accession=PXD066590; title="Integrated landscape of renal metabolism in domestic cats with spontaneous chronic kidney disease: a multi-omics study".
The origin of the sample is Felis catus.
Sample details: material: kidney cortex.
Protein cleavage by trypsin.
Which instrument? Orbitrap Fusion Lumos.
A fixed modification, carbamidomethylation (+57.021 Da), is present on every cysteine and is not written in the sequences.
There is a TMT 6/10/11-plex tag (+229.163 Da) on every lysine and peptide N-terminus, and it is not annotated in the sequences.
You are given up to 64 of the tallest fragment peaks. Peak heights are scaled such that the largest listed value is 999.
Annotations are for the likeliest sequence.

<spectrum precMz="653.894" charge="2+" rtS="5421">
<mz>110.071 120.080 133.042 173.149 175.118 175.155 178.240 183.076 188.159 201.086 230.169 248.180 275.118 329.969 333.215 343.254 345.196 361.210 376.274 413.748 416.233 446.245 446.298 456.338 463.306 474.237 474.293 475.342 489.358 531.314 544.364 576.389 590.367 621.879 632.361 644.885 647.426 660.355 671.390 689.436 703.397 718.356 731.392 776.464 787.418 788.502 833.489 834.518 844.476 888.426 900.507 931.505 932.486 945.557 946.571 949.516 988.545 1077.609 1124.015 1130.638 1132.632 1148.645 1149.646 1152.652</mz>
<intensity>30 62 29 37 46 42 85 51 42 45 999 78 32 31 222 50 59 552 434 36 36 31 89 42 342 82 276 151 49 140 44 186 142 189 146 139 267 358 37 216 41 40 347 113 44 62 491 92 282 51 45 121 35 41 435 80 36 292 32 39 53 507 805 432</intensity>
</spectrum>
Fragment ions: 376.274 y1 +K, 463.306 y2 +S, 576.389 y3 +L, 647.426 y4 +A, 776.464 y5 +E, 833.489 y6 +G, 946.571 y7 +L, 361.210 b1 +M, 474.293 b2 +L, 531.314 b3 +G, 660.355 b4 +E, 731.392 b5 +A, 844.476 b6 +L, 931.505 b7 +S, 333.215 a1, 446.298 a2, 632.361 a4, 703.397 a5, 644.885 p-H2O^2, 183.076 internal-EA-H2O, 201.086 internal-EA, 230.169 tag ion
Peptide matches:
#1 MLGEALSK | 99%
Mods: only the fixed ones; Calculated mass: 1305.7732 Da; Intensity explained: 58%; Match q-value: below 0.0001; Protein match: Prohibitin (PHB2, A0ABI7YP75); Location: 276-283; Measured neutral mass: 1305.773 Da